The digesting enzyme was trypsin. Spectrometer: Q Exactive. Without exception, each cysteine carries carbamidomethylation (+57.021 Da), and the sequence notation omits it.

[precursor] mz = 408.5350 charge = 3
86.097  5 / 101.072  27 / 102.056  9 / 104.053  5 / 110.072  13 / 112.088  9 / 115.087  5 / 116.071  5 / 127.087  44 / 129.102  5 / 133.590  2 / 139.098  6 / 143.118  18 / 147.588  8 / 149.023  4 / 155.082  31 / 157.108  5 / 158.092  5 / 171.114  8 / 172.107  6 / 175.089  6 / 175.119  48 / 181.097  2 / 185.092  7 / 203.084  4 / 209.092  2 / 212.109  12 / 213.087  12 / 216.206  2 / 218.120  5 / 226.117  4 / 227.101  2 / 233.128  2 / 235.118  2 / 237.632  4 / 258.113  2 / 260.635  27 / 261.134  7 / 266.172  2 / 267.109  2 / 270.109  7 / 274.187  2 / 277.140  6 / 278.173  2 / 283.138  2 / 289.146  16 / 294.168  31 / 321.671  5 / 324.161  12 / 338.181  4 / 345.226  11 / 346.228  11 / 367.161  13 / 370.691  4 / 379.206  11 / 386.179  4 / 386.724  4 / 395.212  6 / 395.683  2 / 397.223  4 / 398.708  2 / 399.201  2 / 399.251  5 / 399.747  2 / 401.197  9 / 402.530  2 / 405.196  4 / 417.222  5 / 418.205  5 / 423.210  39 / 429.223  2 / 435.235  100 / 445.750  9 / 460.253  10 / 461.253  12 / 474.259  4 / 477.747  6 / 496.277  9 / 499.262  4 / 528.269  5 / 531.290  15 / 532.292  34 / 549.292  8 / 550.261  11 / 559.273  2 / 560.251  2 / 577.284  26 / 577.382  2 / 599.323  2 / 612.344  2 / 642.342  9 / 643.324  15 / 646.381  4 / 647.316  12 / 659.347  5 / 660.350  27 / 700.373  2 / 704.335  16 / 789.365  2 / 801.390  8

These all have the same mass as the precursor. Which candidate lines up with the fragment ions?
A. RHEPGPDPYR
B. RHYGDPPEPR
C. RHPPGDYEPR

A
Matched b and y fragment ions: 18 for A, 3 for B and 3 for C.

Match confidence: high
Fragment assignments:
mz,ion
435.235,y3
175.119,y1
423.210,b3
294.168,b2
260.635,b4^2+
577.284,b5
704.335,y6
289.146,b5^2+
110.072,imm. H
367.161,int(PGPD)
324.161,y5^2+
647.316,y5
212.109,b3^2+
213.087,int(PD)
550.261,y4
102.056,imm. E
401.197,y7^2+
112.088,imm. R-NH3
801.390,y7
549.292,a5
147.588,b2^2+
270.109,int(GPD)
185.092,int(PD-CO)
277.140,b2-NH3
395.212,a3
417.222,y3-H2O
218.120,y3^2+
158.092,y1-NH3
157.108,y1-H2O
418.205,y3-NH3
405.196,b3-H2O
386.179,b7-H2O^2+
338.181,y2
209.092,int(EP-H2O)
402.530,prec-H2O^3+
559.273,b5-H2O
266.172,a2
227.101,int(EP)
267.109,int(HE)
789.365,b7
Likely co-fragmented peptide: GPQADAVR [z=2] - b2 155.082, y2 274.187, b3 283.138, y3 345.226, y4 460.253, y5 531.290, y6 659.347